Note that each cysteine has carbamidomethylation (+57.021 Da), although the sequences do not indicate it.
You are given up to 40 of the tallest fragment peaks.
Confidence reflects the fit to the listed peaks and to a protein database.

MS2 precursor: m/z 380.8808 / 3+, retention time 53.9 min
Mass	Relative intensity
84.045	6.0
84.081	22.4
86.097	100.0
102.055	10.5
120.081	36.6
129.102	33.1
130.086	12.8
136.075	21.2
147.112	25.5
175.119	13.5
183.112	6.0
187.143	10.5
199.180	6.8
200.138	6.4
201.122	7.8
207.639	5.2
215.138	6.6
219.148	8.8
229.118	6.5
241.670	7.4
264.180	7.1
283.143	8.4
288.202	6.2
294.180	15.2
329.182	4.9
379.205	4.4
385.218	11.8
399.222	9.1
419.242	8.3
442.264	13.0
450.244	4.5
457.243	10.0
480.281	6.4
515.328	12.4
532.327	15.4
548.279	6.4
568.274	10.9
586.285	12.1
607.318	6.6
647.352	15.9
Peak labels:
84.045: Imm-E-H2O
84.081: Imm-K-NH3
86.097: Imm-L/I
102.055: Imm-E
120.081: Imm-F
129.102: y1-H2O
130.086: y1-NH3
136.075: Imm-Y
147.112: y1
183.112: b2-NH3
200.138: b2
294.180: y2
329.182: b3
442.264: b4
457.243: y3
568.274: y4-H2O
586.285: y4
Top candidate: AKELLEYFK (very high)
Modifications: none; Formula: C55H85N11O15; Precursor error: -1.8 ppm; Bond coverage: 7 of 8; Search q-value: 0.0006; Protein match: GB1/RHD3-type G domain-containing protein (100123659, A0A7M7QWV9); Protein's organism: Nasonia vitripennis; Measured neutral mass: 1139.621 Da; Order taken from the database: A1-K2

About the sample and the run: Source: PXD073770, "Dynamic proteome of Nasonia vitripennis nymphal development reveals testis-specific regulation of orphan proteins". The sample analysed here came from Nasonia vitripennis. The proteins underwent trypsin digestion. The experiment used Q Exactive HF as its mass spectrometer.